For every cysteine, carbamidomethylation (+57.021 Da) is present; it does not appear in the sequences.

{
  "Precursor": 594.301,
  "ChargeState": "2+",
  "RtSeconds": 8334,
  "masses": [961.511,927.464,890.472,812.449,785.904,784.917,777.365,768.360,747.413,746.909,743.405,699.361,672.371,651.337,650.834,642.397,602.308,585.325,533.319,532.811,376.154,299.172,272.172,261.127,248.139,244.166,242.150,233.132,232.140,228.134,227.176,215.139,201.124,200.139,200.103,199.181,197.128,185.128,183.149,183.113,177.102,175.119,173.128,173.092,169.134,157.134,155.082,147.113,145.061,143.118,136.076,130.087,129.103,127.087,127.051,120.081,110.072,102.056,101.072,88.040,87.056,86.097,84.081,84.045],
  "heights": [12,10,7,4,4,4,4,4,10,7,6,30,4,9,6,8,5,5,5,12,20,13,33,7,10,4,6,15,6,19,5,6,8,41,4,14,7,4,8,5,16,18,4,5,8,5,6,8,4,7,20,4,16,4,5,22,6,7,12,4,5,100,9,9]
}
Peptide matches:
* M[+15.9949]IDLPPICGR	0.99
Mods: oxidation on M1
Elemental formula: C50H86N14O15S2
Theoretical neutral mass: 1186.5839 Da
Explained intensity: 33%
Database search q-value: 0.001
Measured neutral mass: 1186.587 Da
Stretches of unproven order: M1-I2, P6-C8
Fragment assignments: 86.097 Imm-L/I | 88.040 Imm-D | 175.119 y1 | 197.128 b2-CH4SO | 232.140 y2 | 233.132 a2 | 261.127 b2 | 376.154 b3 | 602.308 y5 | 699.361 y6 | 812.449 y7 | 927.464 y8

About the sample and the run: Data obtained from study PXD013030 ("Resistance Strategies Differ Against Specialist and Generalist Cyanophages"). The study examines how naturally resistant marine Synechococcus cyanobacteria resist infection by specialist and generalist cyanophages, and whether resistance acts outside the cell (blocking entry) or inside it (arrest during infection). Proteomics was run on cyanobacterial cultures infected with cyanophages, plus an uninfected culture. Conditions of this sample: organism: Synechococcus; treatment: cyanophage infection. The peptides come from proteins digested with trypsin. Run on Q Exactive, fragmented with HCD.